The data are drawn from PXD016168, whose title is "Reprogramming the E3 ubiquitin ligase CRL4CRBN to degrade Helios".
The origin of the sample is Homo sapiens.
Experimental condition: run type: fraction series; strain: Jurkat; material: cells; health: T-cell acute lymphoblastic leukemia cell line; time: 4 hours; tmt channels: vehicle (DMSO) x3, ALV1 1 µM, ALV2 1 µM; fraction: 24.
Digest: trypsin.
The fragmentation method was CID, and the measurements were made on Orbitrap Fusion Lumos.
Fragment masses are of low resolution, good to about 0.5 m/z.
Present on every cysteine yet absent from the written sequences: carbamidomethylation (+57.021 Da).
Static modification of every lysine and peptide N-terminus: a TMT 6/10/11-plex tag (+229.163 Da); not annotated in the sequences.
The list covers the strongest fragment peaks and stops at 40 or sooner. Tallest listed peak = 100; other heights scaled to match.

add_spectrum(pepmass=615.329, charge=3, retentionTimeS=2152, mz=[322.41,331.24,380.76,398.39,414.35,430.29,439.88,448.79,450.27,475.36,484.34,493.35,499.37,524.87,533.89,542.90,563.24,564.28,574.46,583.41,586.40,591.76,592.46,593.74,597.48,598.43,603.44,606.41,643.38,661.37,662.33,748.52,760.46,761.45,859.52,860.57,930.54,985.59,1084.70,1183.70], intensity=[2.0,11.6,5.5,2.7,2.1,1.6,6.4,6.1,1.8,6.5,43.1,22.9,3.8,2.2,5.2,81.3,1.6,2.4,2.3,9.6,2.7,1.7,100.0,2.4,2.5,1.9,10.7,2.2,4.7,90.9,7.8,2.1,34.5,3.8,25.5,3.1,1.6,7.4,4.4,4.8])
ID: PATSGPSSAVVPNTSSR
ID confidence: 0.99
Mods: only the fixed ones; Formula: C74[13C]4H131N22[15N]O28; Theoretical neutral mass: 1842.9638 Da; Share of listed intensity explained: 91%; Bonds covered: 10 of 16; From protein: Inositol hexakisphosphate and diphosphoinositol-pentakisphosphate kinase 2 (PPIP5K2, O43314); Residues: 1206-1222; Stretches of unproven order: P1-A2, G5-S8, S15-R17
Marked peaks: 331.24: y_3-18 or y_6(2+); 380.76: y_7(2+); 398.39: b_2; 448.79: b_8-18(2+); 450.27: y_4; 484.34: b_9-18(2+); 493.35: b_9(2+); 499.37: b_3; 533.89: b_10-18(2+); 542.90: b_10(2+); 564.28: y_5; 583.41: b_11-18(2+); 586.40: b_4; 592.46: b_11(2+); 661.37: y_6; 662.33: y_6 iso1; 748.52: b_14(2+); 760.46: y_7; 761.45: y_7 iso1; 859.52: y_8; 860.57: y_8 iso1; 930.54: y_9; 985.59: b_9; 1084.70: b_10; 1183.70: b_11